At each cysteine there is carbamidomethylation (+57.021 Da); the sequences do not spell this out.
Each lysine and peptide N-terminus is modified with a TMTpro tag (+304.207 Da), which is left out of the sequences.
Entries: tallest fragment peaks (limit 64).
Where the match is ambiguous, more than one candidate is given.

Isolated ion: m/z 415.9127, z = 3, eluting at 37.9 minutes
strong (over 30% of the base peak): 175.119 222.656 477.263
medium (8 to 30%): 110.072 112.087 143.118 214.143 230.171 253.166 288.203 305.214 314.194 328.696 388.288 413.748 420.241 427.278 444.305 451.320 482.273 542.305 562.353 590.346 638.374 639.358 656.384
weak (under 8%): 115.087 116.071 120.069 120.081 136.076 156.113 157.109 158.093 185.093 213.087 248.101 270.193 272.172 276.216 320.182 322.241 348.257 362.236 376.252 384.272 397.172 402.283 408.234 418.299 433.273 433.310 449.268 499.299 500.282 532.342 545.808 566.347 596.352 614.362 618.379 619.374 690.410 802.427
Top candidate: DGIPDLRR
Match probability: 98%
Could also be: n/a
Modifications: only the fixed ones; Elemental formula: C47[13C]7H93N15[15N]2O16; Theoretical neutral mass: 1244.7162 Da; Explained intensity: 66%
Marked peaks:
- R-NH3 immonium, 112.087
- y(1)-H2O, 157.109
- y(1)-NH3, 158.093
- y(1), 175.119
- int. PD-CO, 185.093
- int. PD, 213.087
- y(3)-NH3++, 214.143
- y(3)++, 222.656
- int. LR, 270.193
- whole tag, 305.214
- y(2)-NH3, 314.194
- y(5)-NH3++, 320.182
- y(5)++, 328.696
- y(7)++, 413.748
- b(1), 420.241
- y(3)-NH3, 427.278
- y(3), 444.305
- a(2), 449.268
- b(2), 477.263
- int. PDLR, 482.273
- y(4)-NH3, 542.305
- a(3), 562.353
- b(3), 590.346
- y(5)-H2O, 638.374
- y(5)-NH3, 639.358
- y(5), 656.384
- b(5), 802.427

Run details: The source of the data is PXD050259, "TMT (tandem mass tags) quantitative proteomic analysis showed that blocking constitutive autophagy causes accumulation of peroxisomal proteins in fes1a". Origin (species): Arabidopsis thaliana. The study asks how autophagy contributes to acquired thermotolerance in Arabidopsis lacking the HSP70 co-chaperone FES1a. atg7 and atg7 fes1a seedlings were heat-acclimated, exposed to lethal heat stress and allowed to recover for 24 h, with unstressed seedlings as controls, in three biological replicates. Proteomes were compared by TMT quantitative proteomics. Recorded for this sample: material: seedlings; medium: MS solid medium. The peptides come from proteins digested with trypsin. The spectra come from Q Exactive HF, and fragmentation was by HCD.